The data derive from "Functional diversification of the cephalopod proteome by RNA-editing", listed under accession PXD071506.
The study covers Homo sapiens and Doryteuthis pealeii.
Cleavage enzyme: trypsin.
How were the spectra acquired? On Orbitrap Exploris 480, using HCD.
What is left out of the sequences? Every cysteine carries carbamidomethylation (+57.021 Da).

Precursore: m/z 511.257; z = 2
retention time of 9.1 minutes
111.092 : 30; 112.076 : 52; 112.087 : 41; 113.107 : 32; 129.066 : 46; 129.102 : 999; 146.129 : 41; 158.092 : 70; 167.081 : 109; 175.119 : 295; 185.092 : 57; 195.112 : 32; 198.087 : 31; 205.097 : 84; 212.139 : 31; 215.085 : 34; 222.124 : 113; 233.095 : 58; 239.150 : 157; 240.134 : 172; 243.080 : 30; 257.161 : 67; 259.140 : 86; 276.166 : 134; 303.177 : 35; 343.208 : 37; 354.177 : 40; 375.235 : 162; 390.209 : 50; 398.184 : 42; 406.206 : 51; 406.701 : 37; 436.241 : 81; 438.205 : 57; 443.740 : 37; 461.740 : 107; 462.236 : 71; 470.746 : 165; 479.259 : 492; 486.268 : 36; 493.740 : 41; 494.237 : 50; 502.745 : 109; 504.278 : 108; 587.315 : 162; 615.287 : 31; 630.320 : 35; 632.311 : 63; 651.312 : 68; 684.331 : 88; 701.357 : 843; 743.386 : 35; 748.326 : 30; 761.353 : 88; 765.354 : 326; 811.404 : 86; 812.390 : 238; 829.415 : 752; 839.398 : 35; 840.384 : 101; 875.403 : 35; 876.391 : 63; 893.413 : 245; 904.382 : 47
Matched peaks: 175.119 is y1 +R; 276.166 is y2 +T; 375.235 is y3 +V; 504.278 is y4 +E; 651.312 is y5 +M(+15.99); 765.354 is y6 +N; 893.413 is y7 +Q; 257.161 is b2 +KQ; 158.092 is y1-NH3; 259.140 is y2-NH3; 486.268 is y4-H2O; 587.315 is y5-CH4SO; 701.357 is y6-CH4SO; 748.326 is y6-NH3; 829.415 is y7-CH4SO; 875.403 is y7-H2O; 876.391 is y7-NH3; 438.205 is y7-H2O 2+; 239.150 is b2-H2O; 240.134 is b2-NH3; 354.177 is b3-NH3; 343.208 is a3; 479.259 is p-CH4SO 2+; 502.745 is p-NH3 2+; 112.087 is imm R-NH3
Putative IDs:
- KQNM(+15.99)EVTR: 0.99
Theoretical neutral mass: 1020.5022 Da
Explained intensity: 57%
Bond coverage: 7 of 7
Measured neutral mass: 1020.499 Da